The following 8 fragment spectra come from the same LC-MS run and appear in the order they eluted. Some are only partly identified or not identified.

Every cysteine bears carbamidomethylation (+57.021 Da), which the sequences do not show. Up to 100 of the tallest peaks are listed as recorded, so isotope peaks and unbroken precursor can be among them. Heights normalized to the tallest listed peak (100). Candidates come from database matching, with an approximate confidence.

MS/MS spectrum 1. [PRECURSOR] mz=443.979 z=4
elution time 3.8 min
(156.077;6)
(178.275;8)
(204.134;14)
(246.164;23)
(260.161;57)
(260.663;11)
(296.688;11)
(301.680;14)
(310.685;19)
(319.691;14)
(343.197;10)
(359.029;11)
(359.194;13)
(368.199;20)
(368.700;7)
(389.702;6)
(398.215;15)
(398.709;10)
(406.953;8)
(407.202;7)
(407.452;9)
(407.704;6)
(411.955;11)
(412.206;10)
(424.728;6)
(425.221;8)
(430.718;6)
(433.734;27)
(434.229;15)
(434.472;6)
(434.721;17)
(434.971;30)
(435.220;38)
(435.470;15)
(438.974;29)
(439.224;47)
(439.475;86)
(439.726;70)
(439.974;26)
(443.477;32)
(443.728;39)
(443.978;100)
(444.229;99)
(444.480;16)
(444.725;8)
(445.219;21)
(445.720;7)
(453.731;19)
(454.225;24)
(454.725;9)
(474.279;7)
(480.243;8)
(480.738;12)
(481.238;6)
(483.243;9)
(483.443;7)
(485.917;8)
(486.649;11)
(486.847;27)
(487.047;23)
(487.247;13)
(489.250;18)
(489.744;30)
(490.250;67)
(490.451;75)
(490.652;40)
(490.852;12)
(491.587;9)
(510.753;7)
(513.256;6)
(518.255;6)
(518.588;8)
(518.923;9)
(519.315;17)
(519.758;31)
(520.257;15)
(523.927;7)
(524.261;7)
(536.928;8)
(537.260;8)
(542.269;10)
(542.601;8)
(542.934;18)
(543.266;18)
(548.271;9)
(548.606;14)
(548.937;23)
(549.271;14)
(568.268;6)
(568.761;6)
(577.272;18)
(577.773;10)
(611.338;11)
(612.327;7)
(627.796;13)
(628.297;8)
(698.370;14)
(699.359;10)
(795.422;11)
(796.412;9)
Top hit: RKPHTN(+0.98)GDAPSHRNGK
Confidence in the match: 99%
Elemental formula: C72H117N29O24
Theoretical neutral mass: 1771.8826 Da
Explained intensity: 50%
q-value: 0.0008
Protein match: TBC1 domain family member 15 (TBC1D15, Q8TC07)
Organism: Homo sapiens
Marked peaks: y_2 (204.134), b_4++ (260.161), b_4++ iso1 (260.663), b_5-H2O++ (301.680), b_5++ (310.685), b_6-H2O++ (359.194), b_6++ (368.199), b_6++ iso1 (368.700), y_7-NH3++ (389.702), y_7++ (398.215), y_8-H2O++ (424.728), y_8-NH3++ (425.221), y_8++ (433.734), p-H2O++++ (439.475), p-NH3++++ (439.726), p-NH3++++ iso1 (439.974), p++++ (443.978), p++++ iso1 (444.229), p++++ iso2 (444.480), b_8++ (454.225), b_8++ iso1 (454.725), y_4 (474.279), b_9-H2O++ (480.738), b_9-H2O++ iso1 (481.238), b_13+++ (485.917), b_9++ (489.744), y_10-H2O++ (510.753), b_4 (519.315), y_10++ (519.758), y_10++ iso1 (520.257), b_14+++ (523.927), b_14+++ iso1 (524.261), b_15+++ (542.934), b_15+++ iso1 (543.266), y_11-H2O++ (568.268), y_11-NH3++ (568.761), y_11++ (577.272), y_11++ iso1 (577.773), y_5 (611.338), y_12++ (627.796), y_12++ iso1 (628.297), y_6 (698.370), y_7 (795.422)

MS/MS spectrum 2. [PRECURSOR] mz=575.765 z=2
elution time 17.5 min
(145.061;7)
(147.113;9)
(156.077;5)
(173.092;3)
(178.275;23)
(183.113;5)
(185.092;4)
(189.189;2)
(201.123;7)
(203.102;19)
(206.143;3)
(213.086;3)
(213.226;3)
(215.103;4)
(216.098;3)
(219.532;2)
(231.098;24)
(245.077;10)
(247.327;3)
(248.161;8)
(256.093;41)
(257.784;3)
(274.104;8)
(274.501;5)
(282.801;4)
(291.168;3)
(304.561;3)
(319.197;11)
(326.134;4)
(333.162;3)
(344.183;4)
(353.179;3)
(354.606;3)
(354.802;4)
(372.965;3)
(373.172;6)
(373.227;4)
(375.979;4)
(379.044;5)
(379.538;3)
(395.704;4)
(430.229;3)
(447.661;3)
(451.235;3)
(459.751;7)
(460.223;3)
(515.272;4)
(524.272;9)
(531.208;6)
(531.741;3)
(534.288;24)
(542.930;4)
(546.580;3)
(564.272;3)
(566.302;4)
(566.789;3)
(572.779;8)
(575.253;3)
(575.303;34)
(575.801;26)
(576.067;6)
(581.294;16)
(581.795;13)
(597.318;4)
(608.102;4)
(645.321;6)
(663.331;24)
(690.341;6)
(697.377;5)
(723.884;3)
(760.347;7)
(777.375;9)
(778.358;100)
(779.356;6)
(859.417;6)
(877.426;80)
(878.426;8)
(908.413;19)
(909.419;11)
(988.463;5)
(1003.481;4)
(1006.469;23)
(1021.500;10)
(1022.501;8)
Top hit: (+43.01)-TEVDESQATK
Confidence in the match: 90%
Elemental formula: C45H75N13O22
Theoretical neutral mass: 1149.5150 Da
Explained intensity: 50%
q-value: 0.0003
Protein match: Disks large-associated protein 5 (DLGAP5, Q15398)
Organism: Homo sapiens
Marked peaks: b_1 (145.061), y_1 (147.113), internal AT (173.092), internal VD (215.103), internal SQ (216.098), internal DE (245.077), y_2 (248.161), b_2-H2O (256.093), b_2 (274.104), y_3 (319.197), b_3 (373.172), y_4-NH3 (430.229), y_5 (534.288), y_6-H2O (645.321), y_6 (663.331), y_7-H2O (760.347), y_7 (778.358), y_7 iso1 (779.356), y_8-H2O (859.417), y_8 (877.426), y_8 iso1 (878.426), y_9-H2O (988.463), y_9 (1006.469)

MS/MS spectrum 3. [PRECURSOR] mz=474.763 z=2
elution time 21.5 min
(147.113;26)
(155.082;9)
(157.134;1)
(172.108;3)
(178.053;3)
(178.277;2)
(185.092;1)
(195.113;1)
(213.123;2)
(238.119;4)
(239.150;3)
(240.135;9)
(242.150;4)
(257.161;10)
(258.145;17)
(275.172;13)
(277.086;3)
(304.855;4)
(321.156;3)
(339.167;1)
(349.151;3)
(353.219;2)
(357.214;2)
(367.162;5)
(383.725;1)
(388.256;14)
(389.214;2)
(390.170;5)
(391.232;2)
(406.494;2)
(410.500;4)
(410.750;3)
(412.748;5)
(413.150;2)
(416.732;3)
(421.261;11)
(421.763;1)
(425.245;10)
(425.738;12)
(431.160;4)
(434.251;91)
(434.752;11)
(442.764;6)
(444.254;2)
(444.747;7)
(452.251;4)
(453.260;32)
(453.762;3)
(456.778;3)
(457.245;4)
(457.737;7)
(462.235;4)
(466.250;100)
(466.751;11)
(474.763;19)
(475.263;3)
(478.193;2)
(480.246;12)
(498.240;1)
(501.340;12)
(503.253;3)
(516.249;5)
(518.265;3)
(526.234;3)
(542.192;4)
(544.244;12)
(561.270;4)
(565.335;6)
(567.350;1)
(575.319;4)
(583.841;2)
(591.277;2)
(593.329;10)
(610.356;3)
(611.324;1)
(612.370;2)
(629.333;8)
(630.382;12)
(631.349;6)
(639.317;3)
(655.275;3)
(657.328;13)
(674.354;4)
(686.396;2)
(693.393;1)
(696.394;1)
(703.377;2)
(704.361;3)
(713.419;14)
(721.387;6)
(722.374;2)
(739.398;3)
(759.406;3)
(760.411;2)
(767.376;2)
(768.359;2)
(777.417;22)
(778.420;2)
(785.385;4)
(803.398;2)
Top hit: (+43.01)-KM(+15.99)ELLQK
Confidence in the match: 90%
Elemental formula: C40H73N11O13S
Theoretical neutral mass: 947.5110 Da
Explained intensity: 47%
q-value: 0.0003
Marked peaks: y_1 (147.113), b_1 (172.108), y_2-H2O (257.161), y_2-NH3 (258.145), y_2 (275.172), y_6-CH4SO++ (357.214), y_3 (388.256), y_6++ (389.214), internal M(+15.99)EL (390.170), b_3-NH3 (431.160), p-CH4SO++ (442.764), p-NH3++ (466.250), p-NH3++ iso1 (466.751), p++ (474.763), p++ iso1 (475.263), y_4 (501.340), internal M(+15.99)ELL (503.253), b_4-NH3 (544.244), b_4 (561.270), b_5-CH4SO (610.356), y_5-H2O (612.370), y_5 (630.382), b_5-NH3 (657.328), b_5 (674.354), y_6-CH4SO (713.419), y_6-H2O (759.406), y_6-H2O iso1 (760.411), y_6 (777.417), y_6 iso1 (778.420), b_6-NH3 (785.385)

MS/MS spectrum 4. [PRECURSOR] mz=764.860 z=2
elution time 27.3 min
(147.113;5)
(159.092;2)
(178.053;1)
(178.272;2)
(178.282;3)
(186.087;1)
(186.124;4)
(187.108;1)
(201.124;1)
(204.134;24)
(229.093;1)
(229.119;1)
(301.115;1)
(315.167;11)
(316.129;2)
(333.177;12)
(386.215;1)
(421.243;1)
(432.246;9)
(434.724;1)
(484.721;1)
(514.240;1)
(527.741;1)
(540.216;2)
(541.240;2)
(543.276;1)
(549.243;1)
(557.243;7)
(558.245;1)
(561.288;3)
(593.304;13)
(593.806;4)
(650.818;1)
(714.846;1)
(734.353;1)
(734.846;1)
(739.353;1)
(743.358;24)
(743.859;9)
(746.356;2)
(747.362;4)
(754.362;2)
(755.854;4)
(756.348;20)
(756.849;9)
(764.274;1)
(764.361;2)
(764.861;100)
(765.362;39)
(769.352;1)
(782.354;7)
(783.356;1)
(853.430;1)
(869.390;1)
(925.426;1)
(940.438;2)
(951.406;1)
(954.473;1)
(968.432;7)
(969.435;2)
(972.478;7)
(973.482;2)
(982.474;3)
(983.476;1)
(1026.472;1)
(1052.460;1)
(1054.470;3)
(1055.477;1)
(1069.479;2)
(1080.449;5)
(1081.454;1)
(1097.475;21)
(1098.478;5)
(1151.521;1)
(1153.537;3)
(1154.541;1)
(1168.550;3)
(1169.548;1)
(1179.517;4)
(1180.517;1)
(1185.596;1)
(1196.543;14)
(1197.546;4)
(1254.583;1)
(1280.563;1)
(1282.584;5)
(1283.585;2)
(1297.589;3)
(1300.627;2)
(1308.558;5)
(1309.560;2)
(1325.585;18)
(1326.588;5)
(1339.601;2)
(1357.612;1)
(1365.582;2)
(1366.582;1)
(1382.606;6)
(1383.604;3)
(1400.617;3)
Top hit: (+43.01)-GQDGRPQWEVEGK
Confidence in the match: 90%
Elemental formula: C64H97N21O23
Theoretical neutral mass: 1527.7066 Da
Explained intensity: 83%
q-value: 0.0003
Protein match: Nuclear factor of activated T-cells, cytoplasmic 3 (NFATC3, Q12968)
Organism: Homo sapiens
Marked peaks: y_1 (147.113), immonium W (159.092), y_2-H2O (186.124), y_2-NH3 (187.108), internal EV-CO (201.124), y_2 (204.134), b_2 (229.093), internal EV (229.119), internal QDG (301.115), y_3-H2O (315.167), a_3 (316.129), y_3 (333.177), y_4 (432.246), b_8++ (484.721), b_5-NH3 (540.216), internal PQWE (541.240), y_5-H2O (543.276), b_9++ (549.243), b_5 (557.243), b_5 iso1 (558.245), y_5 (561.288), y_10++ (593.304), y_10++ iso1 (593.806), y_11++ (650.818), y_12++ (714.846), y_6 (747.362), a_7 (754.362), p-H2O++ (755.854), p-NH3++ (756.348), p-NH3++ iso1 (756.849), p++ (764.861), p++ iso1 (765.362), internal PQWEVE (769.352), b_7 (782.354), b_7 iso1 (783.356), a_8 (940.438), b_8-NH3 (951.406), y_8-H2O (954.473), b_8 (968.432), b_8 iso1 (969.435), y_8 (972.478), y_8 iso1 (973.482), a_9 (1069.479), b_9-NH3 (1080.449), b_9-NH3 iso1 (1081.454), b_9 (1097.475), b_9 iso1 (1098.478), a_10 (1168.550), a_10 iso1 (1169.548), b_10-NH3 (1179.517), b_10-NH3 iso1 (1180.517), y_10 (1185.596), b_10 (1196.543), b_10 iso1 (1197.546), a_11 (1297.589), y_11 (1300.627), b_11-NH3 (1308.558), b_11-NH3 iso1 (1309.560), b_11 (1325.585), b_11 iso1 (1326.588), b_12-NH3 (1365.582), b_12-NH3 iso1 (1366.582), b_12 (1382.606), b_12 iso1 (1383.604)

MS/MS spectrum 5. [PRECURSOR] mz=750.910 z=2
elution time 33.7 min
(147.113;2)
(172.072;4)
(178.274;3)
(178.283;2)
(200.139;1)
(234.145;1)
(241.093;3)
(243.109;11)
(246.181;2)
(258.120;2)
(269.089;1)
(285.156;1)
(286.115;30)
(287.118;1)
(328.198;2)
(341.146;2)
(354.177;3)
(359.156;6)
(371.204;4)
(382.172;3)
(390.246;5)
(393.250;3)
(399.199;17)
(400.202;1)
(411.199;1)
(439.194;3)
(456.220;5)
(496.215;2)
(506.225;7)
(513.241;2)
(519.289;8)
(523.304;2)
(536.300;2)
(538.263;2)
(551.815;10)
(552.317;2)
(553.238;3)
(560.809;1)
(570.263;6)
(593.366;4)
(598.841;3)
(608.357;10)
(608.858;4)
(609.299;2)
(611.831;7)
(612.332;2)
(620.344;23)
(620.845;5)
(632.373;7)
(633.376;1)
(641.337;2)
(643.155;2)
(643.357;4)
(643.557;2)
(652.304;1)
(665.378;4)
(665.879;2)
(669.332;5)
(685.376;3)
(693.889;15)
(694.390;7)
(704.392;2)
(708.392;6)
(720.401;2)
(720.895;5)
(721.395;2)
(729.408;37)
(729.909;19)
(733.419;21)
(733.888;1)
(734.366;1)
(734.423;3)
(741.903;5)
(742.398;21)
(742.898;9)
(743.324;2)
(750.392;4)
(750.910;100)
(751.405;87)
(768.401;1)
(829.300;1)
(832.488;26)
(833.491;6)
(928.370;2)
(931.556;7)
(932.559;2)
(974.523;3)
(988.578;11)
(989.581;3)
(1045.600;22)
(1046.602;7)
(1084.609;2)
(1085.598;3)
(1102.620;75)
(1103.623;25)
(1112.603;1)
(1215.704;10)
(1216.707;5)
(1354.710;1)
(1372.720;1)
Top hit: (+43.01)-AGNLGGGVVTIERSK
Confidence in the match: 70%
Marked peaks: y_1 (147.113), b_2 (172.072), y_2 (234.145), a_3 (258.120), b_3-NH3 (269.089), internal GNL (285.156), b_3 (286.115), b_3 iso1 (287.118), a_4 (371.204), b_4-NH3 (382.172), y_3 (390.246), b_4 (399.199), b_4 iso1 (400.202), b_5-NH3 (439.194), b_5 (456.220), b_6-NH3 (496.215), b_6 (513.241), y_4 (519.289), y_10++ (523.304), y_11++ (551.815), y_11++ iso1 (552.317), b_7-NH3 (553.238), b_7 (570.263), y_12++ (608.357), y_12++ iso1 (608.858), y_5 (632.373), y_5 iso1 (633.376), a_8 (641.337), b_8-NH3 (652.304), y_13++ (665.378), y_13++ iso1 (665.879), b_8 (669.332), y_14-NH3++ (685.376), y_14++ (693.889), y_14++ iso1 (694.390), y_6 (733.419), y_6 iso1 (734.423), p-H2O++ (741.903), p-NH3++ (742.398), p-NH3++ iso1 (742.898), p++ (750.910), b_9 (768.401), y_7 (832.488), y_7 iso1 (833.491), y_8 (931.556), y_8 iso1 (932.559), y_9 (988.578), y_9 iso1 (989.581), y_10 (1045.600), y_10 iso1 (1046.602), y_11-H2O (1084.609), y_11-NH3 (1085.598), y_11 (1102.620), y_11 iso1 (1103.623), y_12 (1215.704), y_12 iso1 (1216.707), b_14 (1354.710)

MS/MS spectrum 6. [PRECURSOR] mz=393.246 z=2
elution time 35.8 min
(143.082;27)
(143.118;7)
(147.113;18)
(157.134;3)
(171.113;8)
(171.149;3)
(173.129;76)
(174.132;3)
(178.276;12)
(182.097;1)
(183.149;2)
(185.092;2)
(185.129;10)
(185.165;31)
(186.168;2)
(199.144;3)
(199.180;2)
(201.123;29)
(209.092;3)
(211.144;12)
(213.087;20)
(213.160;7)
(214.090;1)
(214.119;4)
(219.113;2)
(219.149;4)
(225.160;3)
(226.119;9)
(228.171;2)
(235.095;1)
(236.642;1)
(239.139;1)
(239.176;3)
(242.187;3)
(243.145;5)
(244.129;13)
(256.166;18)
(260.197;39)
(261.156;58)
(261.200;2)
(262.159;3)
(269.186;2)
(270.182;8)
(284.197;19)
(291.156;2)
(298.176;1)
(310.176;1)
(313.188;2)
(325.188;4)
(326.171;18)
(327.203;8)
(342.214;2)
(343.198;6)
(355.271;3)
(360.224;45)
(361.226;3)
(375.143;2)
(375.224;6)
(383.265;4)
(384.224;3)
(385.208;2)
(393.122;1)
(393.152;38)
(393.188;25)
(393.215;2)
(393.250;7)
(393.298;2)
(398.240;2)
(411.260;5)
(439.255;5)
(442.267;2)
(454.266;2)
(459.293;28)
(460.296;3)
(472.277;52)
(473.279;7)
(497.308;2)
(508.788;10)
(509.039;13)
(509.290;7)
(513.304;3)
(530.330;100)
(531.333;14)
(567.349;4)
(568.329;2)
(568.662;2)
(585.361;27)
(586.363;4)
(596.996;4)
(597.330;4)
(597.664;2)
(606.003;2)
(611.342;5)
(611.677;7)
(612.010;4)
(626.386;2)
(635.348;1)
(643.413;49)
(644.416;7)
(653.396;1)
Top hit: (+43.01)-VIAVVNK
Confidence in the match: 85%
Elemental formula: C35H64N10O10
Theoretical neutral mass: 784.4807 Da
Explained intensity: 47%
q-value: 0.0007
Protein match: Afadin (AFDN, P55196)
Organism: Homo sapiens
Marked peaks: b_1 (143.082), internal AV-CO (143.118), y_1 (147.113), internal IA-CO (157.134), internal AV (171.113), internal VV-CO (171.149), internal IA (185.129), internal VV (199.144), internal VN (214.119), a_2 (228.171), y_2-H2O (243.145), y_2-NH3 (244.129), b_2 (256.166), y_2 (261.156), y_2 iso1 (262.159), internal AVV (270.182), internal IAV (284.197), internal VVN (313.188), b_3 (327.203), y_3-H2O (342.214), y_3-NH3 (343.198), y_3 (360.224), y_3 iso1 (361.226), internal IAVV (383.265), internal AVVN (384.224), p++ (393.250), y_4-NH3 (442.267), y_4 (459.293), y_4 iso1 (460.296), y_5-NH3 (513.304), y_5 (530.330), y_5 iso1 (531.333), y_6-NH3 (626.386), y_6 (643.413), y_6 iso1 (644.416)

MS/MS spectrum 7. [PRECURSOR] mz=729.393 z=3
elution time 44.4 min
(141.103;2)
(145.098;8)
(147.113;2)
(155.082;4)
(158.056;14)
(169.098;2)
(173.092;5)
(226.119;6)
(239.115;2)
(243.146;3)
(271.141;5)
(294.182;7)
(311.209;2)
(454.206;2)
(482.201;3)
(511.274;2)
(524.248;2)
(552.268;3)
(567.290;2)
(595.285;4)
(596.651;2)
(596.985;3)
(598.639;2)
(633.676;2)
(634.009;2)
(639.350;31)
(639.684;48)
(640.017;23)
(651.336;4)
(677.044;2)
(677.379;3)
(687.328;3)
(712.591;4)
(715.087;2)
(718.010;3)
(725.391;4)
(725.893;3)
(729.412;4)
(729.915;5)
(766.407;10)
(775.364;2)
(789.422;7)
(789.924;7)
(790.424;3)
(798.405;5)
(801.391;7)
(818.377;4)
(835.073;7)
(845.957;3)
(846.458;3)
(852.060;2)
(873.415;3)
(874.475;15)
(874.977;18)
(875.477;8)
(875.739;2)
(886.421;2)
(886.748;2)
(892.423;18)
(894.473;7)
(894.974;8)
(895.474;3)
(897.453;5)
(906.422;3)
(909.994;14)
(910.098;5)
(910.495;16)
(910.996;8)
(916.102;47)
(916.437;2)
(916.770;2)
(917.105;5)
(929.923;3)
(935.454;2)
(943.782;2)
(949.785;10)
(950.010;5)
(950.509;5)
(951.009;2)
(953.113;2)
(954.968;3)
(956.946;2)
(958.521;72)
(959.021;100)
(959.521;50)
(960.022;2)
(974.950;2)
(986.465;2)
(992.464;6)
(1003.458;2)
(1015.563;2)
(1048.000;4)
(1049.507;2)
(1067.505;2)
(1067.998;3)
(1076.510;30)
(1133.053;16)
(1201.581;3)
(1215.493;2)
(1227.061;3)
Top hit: (+43.01)-NIPAGLQSMNQALQRRFAK
Confidence in the match: 40%
Marked peaks: y_1 (147.113), b_1 (158.056), internal PAG (226.119), a_2 (243.146), b_2 (271.141), y_17+++ (639.350), y_17+++ iso1 (639.684), y_17+++ iso2 (640.017), y_18+++ (677.044), y_18+++ iso1 (677.379), y_12++ (725.391), y_12++ iso1 (725.893), y_13++ (789.422), y_13++ iso1 (789.924), y_13++ iso2 (790.424), y_14++ (845.957), y_14++ iso1 (846.458), y_15++ (874.475), y_15++ iso1 (874.977), y_15++ iso2 (875.477), y_16++ (909.994), y_16++ iso1 (910.495), y_16++ iso2 (910.996), y_17-NH3++ (950.010), y_17-NH3++ iso1 (950.509), y_17-NH3++ iso2 (951.009), y_17++ (958.521), y_17++ iso1 (959.021), y_17++ iso2 (959.521), y_17++ iso3 (960.022)

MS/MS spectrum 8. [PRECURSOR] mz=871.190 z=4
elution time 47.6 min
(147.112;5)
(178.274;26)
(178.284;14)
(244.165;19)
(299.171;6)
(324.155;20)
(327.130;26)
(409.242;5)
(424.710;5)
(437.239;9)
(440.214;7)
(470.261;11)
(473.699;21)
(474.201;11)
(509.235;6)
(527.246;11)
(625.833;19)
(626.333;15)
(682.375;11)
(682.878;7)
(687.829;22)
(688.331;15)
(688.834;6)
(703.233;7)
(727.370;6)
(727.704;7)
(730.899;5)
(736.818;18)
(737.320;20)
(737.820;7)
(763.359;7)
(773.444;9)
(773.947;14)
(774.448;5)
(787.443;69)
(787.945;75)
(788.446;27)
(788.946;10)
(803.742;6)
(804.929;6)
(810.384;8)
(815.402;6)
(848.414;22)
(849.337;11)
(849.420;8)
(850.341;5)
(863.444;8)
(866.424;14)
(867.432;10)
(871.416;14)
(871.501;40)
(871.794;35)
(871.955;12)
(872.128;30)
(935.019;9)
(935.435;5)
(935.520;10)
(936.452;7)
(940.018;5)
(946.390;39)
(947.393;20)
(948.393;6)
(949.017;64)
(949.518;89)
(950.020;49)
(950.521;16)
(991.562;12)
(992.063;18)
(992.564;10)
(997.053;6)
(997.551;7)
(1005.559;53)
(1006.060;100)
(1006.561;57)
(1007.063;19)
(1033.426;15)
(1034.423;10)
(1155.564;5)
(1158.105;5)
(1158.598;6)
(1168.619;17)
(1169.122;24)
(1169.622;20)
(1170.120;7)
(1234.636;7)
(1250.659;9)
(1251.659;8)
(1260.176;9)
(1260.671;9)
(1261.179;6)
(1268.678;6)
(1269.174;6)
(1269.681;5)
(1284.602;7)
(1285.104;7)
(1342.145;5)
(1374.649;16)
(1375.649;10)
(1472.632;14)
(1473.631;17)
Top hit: EQRTRHLLTDLPLPPELPGGDLSPPDS(+79.97)PEPK
Confidence in the match: 40%
Marked peaks: y_1 (147.112), y_2 (244.165), internal PPE (324.155), internal PGGD (327.130), y_8-H3PO4++ (424.710), internal LPPE (437.239), internal PGGDL (440.214), y_4 (470.261), y_8++ (473.699), y_8++ iso1 (474.201), internal PGGDLS (527.246), b_10++ (625.833), b_10++ iso1 (626.333), b_11++ (682.375), b_11++ iso1 (682.878), y_14-H3PO4++ (687.829), y_14-H3PO4++ iso1 (688.331), y_14-H3PO4++ iso2 (688.834), internal PPDS(+79.97)PE (703.233), b_12++ (730.899), y_14++ (736.818), y_14++ iso1 (737.320), y_14++ iso2 (737.820), b_13++ (787.443), b_13++ iso1 (787.945), b_13++ iso2 (788.446), b_13++ iso3 (788.946), y_8-H3PO4 (848.414), y_7 (849.337), y_8-H3PO4 iso1 (849.420), y_7 iso1 (850.341), b_16-H2O++ (940.018), y_8 (946.390), y_8 iso1 (947.393), y_8 iso2 (948.393), b_16++ (949.017), b_16++ iso1 (949.518), b_16++ iso2 (950.020), b_16++ iso3 (950.521), b_17-NH3++ (997.053), b_17-NH3++ iso1 (997.551), b_17++ (1005.559), b_17++ iso1 (1006.060), b_17++ iso2 (1006.561), b_17++ iso3 (1007.063), y_9 (1033.426), y_9 iso1 (1034.423), b_21++ (1168.619), b_21++ iso1 (1169.122), b_21++ iso2 (1169.622), b_21++ iso3 (1170.120), b_10 (1250.659), b_10 iso1 (1251.659), b_23-NH3++ (1260.176), b_23-NH3++ iso1 (1260.671), b_23-NH3++ iso2 (1261.179), b_23++ (1268.678), b_23++ iso1 (1269.174), b_23++ iso2 (1269.681), y_14-H3PO4 (1374.649), y_14-H3PO4 iso1 (1375.649), y_14 (1472.632), y_14 iso1 (1473.631)

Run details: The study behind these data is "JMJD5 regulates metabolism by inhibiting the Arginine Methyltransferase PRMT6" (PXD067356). Organisms in this study: Homo sapiens and Mus musculus. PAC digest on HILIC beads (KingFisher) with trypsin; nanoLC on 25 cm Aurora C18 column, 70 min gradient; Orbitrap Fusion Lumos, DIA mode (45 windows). Digestion of the proteins employed trypsin. Fragmentation by HCD; spectra measured on Orbitrap Fusion Lumos.